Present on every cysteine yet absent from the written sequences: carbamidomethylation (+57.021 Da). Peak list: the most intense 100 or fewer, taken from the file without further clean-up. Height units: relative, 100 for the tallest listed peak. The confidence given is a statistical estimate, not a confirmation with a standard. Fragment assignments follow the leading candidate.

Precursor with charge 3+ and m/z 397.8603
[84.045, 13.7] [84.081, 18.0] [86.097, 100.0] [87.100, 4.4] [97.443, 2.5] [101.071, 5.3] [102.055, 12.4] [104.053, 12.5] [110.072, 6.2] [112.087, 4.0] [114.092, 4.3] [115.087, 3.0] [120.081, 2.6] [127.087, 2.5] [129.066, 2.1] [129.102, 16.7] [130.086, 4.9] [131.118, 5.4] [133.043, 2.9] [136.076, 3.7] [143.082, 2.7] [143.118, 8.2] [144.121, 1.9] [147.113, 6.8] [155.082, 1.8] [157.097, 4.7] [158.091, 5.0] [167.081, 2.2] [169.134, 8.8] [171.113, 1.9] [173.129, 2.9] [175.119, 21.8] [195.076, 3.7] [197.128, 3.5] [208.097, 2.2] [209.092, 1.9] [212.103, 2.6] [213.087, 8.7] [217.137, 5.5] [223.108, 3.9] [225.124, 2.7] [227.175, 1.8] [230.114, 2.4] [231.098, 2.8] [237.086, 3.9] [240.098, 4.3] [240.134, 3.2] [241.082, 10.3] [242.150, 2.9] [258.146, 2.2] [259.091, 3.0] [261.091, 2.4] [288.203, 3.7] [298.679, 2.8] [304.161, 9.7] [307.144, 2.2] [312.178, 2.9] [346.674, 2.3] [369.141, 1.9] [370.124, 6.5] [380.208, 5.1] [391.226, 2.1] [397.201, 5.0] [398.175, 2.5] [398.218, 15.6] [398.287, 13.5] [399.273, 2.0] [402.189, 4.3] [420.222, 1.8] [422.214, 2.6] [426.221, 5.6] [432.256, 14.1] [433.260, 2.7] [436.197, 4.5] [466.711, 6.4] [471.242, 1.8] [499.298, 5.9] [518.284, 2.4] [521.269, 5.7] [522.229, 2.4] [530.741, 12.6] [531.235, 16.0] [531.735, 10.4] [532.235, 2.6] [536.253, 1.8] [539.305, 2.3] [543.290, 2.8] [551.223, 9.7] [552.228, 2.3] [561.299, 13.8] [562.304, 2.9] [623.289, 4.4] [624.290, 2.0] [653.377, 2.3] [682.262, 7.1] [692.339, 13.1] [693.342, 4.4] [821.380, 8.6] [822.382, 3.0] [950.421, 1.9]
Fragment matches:
y1 175.119
y2 304.161
y3 432.256
y4 561.299
y5 692.339
y5^2 346.674
y6 821.380
y7 950.421
b2 242.150
y1-NH3 158.091
y4-H2O 543.290
y6-H2O^2 402.189
y7-H2O^2 466.711
y8-H2O^2 530.741
y8-NH3^2 531.235
b2-NH3 225.124
b7-NH3^2 436.197
internal EE-CO 231.098
internal EK-H2O 240.134
internal EE-H2O 241.082
internal EK 258.146
internal EE 259.091
internal EM 261.091
imm E-H2O 84.045
imm K-NH3 84.081
imm L/I 86.097
imm Q 101.071
imm E 102.055
imm M 104.053
imm R-NH3 112.087
imm L/I M+1 87.100
y3 M+1 433.260
y8-NH3^2 M+1 531.735
y8-NH3^2 M+2 532.235
y4 M+1 562.304
y5 M+1 693.342
y6 M+1 822.382
Rank 1: IQEEMEKER
Probability correct: 0.99
Modified residues: none
Mass error: -0.9 ppm
Intensity explained: 57%
Backbone bonds with an ion: 7 of 8
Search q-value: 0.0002
Source protein: Unconventional myosin-VI (Myo6, Q64331)
Residues: 929-937
Observed mass: 1190.559 Da

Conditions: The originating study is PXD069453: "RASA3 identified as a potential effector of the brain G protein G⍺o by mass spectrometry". The sample under study is from Mus musculus. Conditions of this sample: material: whole brain lysate immunoprecipitate; treatment: anti-Gαo IP, GTPγS; dose: 100 µM nucleotide; extract: gel plug in-gel tryptic digest. The peptides result from digestion with trypsin. The mass spectrometer used was Q Exactive Plus, with HCD as the fragmentation method.